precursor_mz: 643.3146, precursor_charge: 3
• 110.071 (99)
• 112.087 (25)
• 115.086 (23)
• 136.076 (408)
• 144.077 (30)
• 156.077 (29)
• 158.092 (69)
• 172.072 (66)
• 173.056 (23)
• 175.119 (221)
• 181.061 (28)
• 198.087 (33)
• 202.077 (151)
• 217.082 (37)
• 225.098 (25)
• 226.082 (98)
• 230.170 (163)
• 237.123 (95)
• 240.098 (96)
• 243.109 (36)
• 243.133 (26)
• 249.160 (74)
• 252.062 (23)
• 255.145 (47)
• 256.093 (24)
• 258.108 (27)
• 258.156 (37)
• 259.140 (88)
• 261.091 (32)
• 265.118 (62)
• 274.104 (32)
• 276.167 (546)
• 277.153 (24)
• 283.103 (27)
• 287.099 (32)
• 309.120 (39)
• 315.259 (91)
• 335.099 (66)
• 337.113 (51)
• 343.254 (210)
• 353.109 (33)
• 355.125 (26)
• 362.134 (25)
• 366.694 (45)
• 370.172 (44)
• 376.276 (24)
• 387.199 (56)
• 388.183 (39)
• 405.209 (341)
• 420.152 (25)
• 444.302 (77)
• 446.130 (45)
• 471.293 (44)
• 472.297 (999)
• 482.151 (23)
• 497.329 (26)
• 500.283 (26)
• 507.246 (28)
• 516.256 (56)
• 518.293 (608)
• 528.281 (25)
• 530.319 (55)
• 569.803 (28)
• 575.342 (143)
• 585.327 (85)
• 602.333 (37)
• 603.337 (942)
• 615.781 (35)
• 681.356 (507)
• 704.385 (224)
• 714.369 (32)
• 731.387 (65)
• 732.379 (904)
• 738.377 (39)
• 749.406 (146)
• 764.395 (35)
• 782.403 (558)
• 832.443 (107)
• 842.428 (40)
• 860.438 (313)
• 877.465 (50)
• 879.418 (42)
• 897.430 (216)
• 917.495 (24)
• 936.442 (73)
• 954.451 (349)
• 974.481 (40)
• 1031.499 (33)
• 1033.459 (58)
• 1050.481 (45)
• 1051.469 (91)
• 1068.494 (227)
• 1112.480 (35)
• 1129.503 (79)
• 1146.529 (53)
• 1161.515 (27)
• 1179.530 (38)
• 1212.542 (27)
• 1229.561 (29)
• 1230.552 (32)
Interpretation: [TMT6plex]-IEMEQNGDTYIETR, probability 0.60; else [TMT6plex]-LEMEQNGDTYIETR, probability 0.40
Fragment annotation, assuming the first:
472.297 b2
603.337 b3
732.379 b4
518.293 y4
782.403 y6
276.167 y2
681.356 y5
136.076 imm. Y
954.451 y8
405.209 y3
860.438 b5
1068.494 y9
704.385 a4
175.119 y1
897.430 y7
343.254 b1
230.170 whole tag
575.342 a3
832.443 a5
240.098 internal-EQ-18
237.123 internal-TY-28
315.259 a1
1051.469 y9-17
259.140 y2-17
585.327 b3-18
1129.503 b8-17
444.302 a2
249.160 internal-YI-28
936.442 y8-18
158.092 y1-17
172.072 internal-NG
265.118 internal-TY
387.199 y3-18
1146.529 b8
1050.481 y9-18
879.418 y7-18
842.428 b5-18
974.481 b6
388.183 y3-17
1179.530 y10-17
217.082 internal-DT
258.156 y2-18
243.109 internal-QN
764.395 y6-18
1031.499 b7
274.104 internal-GDT
1230.552 b9-17
261.091 internal-EM
287.099 internal-NGD
714.369 b4-18
144.077 internal-NG-28
1229.561 b9-18
507.246 internal-TYIE
258.108 internal-EQ
243.133 internal-IE
500.283 y4-18
112.087 imm. R-17
256.093 internal-GDT-18
277.153 internal-YI
173.056 internal-GD

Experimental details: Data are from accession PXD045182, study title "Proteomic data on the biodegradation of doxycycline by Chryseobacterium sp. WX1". Sample: Chryseobacterium sp. P567. Sample conditions: strain: WX1; material: cells; time: 24 h; medium: doxycycline degradation medium. The peptides come from proteins digested with trypsin. Acquisition: HCD on Orbitrap Exploris 480.